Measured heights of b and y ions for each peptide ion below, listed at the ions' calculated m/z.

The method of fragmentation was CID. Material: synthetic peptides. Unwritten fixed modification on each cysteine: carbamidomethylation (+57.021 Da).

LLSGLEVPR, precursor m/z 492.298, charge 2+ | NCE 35
227.175	28	b2
272.172	14	y2
314.207	6	b3
371.240	18	y3
379.214	10	y7^2
435.756	3	y8^2
500.283	26	y4
613.367	12	y5
670.388	13	y6
712.424	9	b7
757.420	100	y7
870.504	2	y8

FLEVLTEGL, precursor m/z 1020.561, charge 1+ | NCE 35
390.202	2	b3
419.214	1	y4
489.271	7	b4
532.298	10	y5
602.355	26	b5
631.366	11	y6
703.403	22	b6
760.409	14	y7
832.445	75	b7
873.493	12	y8
889.467	100	b8

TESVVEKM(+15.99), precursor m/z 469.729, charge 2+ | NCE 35
166.053	4	y1
231.098	47	b2
294.148	4	y2
318.130	8	b3
354.683	2	y6^2
417.198	8	b4
419.205	3	y7^2
423.191	16	y3
516.266	4	b5
522.259	34	y4
621.328	13	y5
645.309	2	b6
708.360	100	y6
773.404	7	b7

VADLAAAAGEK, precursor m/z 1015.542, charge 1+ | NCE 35
333.177	7	y3
399.224	1	b4
404.214	36	y4
470.261	7	b5
475.251	42	y5
541.298	17	b6
546.288	51	y6
612.335	44	b7
617.325	25	y7
683.372	29	b8
730.409	100	y8
740.394	19	b9
845.436	26	y9
869.436	30	b10
916.473	4	y10

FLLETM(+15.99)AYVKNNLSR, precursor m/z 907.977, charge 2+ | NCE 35
374.244	8	b3
375.235	4	y3
489.278	20	y4
497.277	8	y8^2
503.286	12	b4
603.321	64	y5
604.334	16	b5
606.314	8	y10^2
656.838	36	y11^2
663.842	8	b11^2
720.863	12	b12^2
721.359	56	y12^2
731.416	100	y6
751.370	20	b6
777.901	96	y13^2
820.921	32	b14^2
822.407	52	b7
830.484	96	y7
834.443	48	y14^2
985.470	16	b8
993.548	72	y8
1064.585	84	y9
1211.620	32	y10
1212.633	20	b10
1312.668	48	y11
1326.676	12	b11
1440.719	8	b12
1441.710	24	y12
1553.803	12	b13
1554.794	8	y13
1640.835	4	b14

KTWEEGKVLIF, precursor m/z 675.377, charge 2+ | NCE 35
230.150	2	b2
279.170	11	y2
392.254	1	y3
416.229	3	b3
479.753	2	b8^2
491.323	1	y4
536.295	14	b9^2
545.272	10	b4
560.805	2	y9^2
592.837	100	b10^2
731.336	6	b6
805.482	5	y7
859.431	10	b7
934.524	3	y8
958.499	10	b8
1071.583	21	b9
1120.604	7	y9
1184.667	3	b10
1221.651	9	y10